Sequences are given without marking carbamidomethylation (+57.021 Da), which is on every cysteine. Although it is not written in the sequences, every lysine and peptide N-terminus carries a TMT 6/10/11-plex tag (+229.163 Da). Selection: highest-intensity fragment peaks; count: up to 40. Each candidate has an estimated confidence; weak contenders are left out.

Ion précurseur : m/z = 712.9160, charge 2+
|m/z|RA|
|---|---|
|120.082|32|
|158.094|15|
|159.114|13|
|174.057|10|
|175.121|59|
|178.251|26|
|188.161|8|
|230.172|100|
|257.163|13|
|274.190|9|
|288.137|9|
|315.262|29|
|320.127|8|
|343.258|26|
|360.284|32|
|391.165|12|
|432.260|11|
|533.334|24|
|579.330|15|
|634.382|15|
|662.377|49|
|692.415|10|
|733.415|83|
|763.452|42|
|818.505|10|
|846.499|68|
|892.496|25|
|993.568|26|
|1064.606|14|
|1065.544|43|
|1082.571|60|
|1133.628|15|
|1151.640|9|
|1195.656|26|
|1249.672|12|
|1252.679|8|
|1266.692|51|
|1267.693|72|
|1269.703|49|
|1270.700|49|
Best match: LW[+3.9949]EAIFASVR
Conf.: 90%
Mods: oxidation to kynurenine on W2 | Error: +10.4 ppm | Share of listed intensity explained: 69% | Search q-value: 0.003
Fragment ions: imm. F at 120.082, y1-NH3 at 158.094, y1 at 175.121, cleaved tag at 230.172, y2-NH3 at 257.163, y2 at 274.190, a1 at 315.262, int W[+3.9949]E at 320.127, b1 at 343.258, int W[+3.9949]EA at 391.165, y4 at 432.260, b2 at 533.334, y5 at 579.330, a3 at 634.382, b3 at 662.377, y6 at 692.415, b4 at 733.415, y7 at 763.452, a5 at 818.505, b5 at 846.499, y8 at 892.496, b6 at 993.568, b7 at 1064.606, y9-NH3 at 1065.544, y9 at 1082.571, b8-H2O at 1133.628, b8 at 1151.640

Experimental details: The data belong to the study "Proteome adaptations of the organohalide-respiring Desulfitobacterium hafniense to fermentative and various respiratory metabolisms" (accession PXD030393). Sample source (organism): Desulfitobacterium hafniense DCB-2. Experimental condition: strain: DCB-2; material: cells; extract: OFF-Gel peptide fraction; fraction: 07. Protease used: trypsin. These are HCD spectra acquired on Orbitrap Fusion Lumos.